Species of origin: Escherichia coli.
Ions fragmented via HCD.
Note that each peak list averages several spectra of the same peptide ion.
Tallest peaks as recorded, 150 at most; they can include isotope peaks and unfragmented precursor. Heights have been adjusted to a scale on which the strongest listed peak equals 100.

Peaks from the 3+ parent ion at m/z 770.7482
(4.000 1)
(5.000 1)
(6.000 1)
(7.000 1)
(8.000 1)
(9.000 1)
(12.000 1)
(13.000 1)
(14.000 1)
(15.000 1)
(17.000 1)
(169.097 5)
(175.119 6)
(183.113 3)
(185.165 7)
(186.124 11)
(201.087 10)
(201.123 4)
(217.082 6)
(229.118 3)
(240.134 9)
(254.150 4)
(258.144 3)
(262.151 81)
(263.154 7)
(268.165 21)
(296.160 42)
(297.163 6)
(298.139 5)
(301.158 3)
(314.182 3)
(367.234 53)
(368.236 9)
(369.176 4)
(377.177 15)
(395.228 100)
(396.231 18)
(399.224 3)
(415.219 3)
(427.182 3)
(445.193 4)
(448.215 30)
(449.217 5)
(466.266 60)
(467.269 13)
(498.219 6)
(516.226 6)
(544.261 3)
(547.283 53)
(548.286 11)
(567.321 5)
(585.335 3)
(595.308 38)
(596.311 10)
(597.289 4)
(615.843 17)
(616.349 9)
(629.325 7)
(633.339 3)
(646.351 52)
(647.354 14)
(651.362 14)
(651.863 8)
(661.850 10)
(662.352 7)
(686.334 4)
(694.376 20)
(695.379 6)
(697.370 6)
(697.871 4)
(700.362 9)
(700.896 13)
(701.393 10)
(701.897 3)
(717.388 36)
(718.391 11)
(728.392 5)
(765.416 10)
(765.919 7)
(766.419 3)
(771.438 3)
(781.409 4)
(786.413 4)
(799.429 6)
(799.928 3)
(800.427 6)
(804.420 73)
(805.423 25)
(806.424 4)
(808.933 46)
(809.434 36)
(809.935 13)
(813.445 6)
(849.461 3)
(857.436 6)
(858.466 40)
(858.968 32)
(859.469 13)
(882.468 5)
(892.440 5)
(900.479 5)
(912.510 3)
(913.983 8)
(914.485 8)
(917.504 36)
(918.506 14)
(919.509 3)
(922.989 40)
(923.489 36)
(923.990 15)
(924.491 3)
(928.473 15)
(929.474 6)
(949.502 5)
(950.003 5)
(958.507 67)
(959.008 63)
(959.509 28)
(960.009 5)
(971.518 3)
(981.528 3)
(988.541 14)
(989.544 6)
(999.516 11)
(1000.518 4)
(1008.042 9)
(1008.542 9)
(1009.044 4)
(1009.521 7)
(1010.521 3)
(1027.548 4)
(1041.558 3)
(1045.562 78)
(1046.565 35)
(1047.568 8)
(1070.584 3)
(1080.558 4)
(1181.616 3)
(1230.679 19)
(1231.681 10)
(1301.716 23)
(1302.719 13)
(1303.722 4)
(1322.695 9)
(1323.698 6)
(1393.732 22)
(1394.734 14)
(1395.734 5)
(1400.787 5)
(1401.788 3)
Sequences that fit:
#1 Q(-17.03)AIVAEVSEVAKGALSAVVADSRG (confidence 90%)
Modifications: cyclisation to pyroglutamate on Q1 | Formula: C99H168N28O35 | Protein match: Large ribosomal subunit protein uL10 (rplJ, P0A7J3) | Stretches of unproven order: Q1-I3, K12-G13, A14-G24
Peak identities: y11 at 1045.562 | y13 at 1230.679 | y13++ at 615.843 | y14 at 1301.716 | y14++ at 651.362 | y15 at 1400.787 | y15++ at 700.896 | y16++ at 765.416 | y17++ at 808.933 | y18++ at 858.466 | y19++ at 922.989 | y20++ at 958.507 | y21++ at 1008.042 | b3 at 296.160 | b4 at 395.228 | b5 at 466.266 | b6 at 595.308 | b7 at 694.376 | b8 at 781.409 | b10 at 1009.521 | b11 at 1080.558 | b13++ at 633.339 | y3-H2O at 301.158 | y11-H2O at 1027.548 | y17-NH3++ at 800.427 | y18-H2O++ at 849.461 | y19-H2O++ at 913.983 | y20-H2O++ at 949.502 | b9-H2O at 892.440 | a3 at 268.165 | a4 at 367.234 | a6 at 567.321 | a10 at 981.528 | internal-LS-H2O at 183.113 | internal-KG at 186.124 | internal-AE at 201.087 | internal-LS at 201.123 | internal-SE at 217.082 | internal-EV at 229.118 | internal-SAV-H2O at 240.134 | internal-SAV at 258.144 | internal-VAEV at 399.224 | internal-VSEV at 415.219 | internal-EVSE at 445.193 | b3 13C at 297.163 | a4 13C at 368.236 | b4 13C at 396.231 | b5 13C at 467.269 | b6 13C at 596.311 | y13++ 13C at 616.349 | y14++ 13C at 651.863 | b7 13C at 695.379 | y15++ 13C at 701.393 | y15++ 13C2 at 701.897 | y16++ 13C at 765.919 | y16++ 13C2 at 766.419 | y17++ 13C at 809.434 | y17++ 13C2 at 809.935 | y18++ 13C at 858.968 | y18++ 13C2 at 859.469 | y19-H2O++ 13C at 914.485 | y19++ 13C at 923.489 | y19++ 13C2 at 923.990 | y19++ 13C3 at 924.491 | y20-H2O++ 13C at 950.003 | y20++ 13C at 959.008 | y20++ 13C2 at 959.509 | y20++ 13C3 at 960.009 | y21++ 13C at 1008.542 | y21++ 13C2 at 1009.044 | b10 13C at 1010.521 | y11 13C at 1046.565 | y11 13C2 at 1047.568 | y13 13C at 1231.681 | y14 13C at 1302.719 | y14 13C2 at 1303.722 | y15 13C at 1401.788